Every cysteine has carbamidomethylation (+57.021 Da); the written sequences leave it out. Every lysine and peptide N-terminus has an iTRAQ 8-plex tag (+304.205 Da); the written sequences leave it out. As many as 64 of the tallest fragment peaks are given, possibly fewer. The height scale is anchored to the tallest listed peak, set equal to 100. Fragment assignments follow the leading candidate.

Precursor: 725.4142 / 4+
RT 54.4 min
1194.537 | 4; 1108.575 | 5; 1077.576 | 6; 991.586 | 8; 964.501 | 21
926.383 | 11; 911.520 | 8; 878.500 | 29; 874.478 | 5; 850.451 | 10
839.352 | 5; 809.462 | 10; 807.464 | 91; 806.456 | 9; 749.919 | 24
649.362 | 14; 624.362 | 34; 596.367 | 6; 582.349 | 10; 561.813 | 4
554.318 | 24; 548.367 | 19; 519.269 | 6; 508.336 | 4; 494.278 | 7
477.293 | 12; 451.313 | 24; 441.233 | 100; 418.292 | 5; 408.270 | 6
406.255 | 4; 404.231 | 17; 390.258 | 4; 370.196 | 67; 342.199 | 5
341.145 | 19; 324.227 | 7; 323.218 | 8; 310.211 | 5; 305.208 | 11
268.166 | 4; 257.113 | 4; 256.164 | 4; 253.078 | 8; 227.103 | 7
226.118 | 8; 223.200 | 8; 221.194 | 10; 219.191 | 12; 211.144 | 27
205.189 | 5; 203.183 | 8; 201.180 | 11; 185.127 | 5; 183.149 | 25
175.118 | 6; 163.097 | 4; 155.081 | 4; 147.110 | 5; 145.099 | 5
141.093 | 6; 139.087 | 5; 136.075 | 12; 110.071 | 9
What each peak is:
451.313 y1
548.367 y2
749.919 y11++
806.456 y12++
911.520 y14++
406.255 b1
477.293 b2
624.362 b3
850.451 b5
964.501 b6
1077.576 b7
596.367 a3
310.211 int LPV
324.227 int IPI
341.145 int PEN
110.071 immonium H
305.208 intact tag
Possible peptides:
1) TAFPENIPILPVLGNHDAFPK	very strong
Modified residues: only the fixed ones
Formula: C122[13C]14H212N32[15N]2O35
Calculated mass: 2897.6265 Da
Precursor error: +0.4 ppm
Bonds covered: 10 of 20
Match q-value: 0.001
Taxon: Penaeus vannamei
Order not fixed by the main ion series: P4-E5, P8-I9, P11-F19

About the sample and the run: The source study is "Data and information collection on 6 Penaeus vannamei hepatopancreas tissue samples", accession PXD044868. The sample derives from Penaeus vannamei. Sample conditions: material: hepatopancreas; treatment: white spot syndrome virus infection; time: 12 h post infection. Protease used: trypsin. Acquired on Q Exactive HF.